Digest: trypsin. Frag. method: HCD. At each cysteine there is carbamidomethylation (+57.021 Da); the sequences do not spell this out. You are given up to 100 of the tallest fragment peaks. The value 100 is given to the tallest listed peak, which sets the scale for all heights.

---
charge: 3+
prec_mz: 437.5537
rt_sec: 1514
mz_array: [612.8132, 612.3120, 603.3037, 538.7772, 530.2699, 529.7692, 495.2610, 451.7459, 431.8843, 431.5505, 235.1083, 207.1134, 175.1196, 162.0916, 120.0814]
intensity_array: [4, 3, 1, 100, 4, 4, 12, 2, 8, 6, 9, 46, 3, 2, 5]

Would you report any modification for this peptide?
No, nothing to report.

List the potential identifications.
* SFSSSRNLQER [0.99]

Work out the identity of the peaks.
Imm-F 120.0814, y1 175.1196, a2 207.1134, b2 235.1083, p-H2O+++ 431.5505, p-H2O+++ 13C 431.8843, y7++ 451.7459, y8++ 495.2610, y9-H2O++ 529.7692, y9-H2O++ 13C 530.2699, y9++ 538.7772, y10-H2O++ 603.3037, y10++ 612.3120, y10++ 13C 612.8132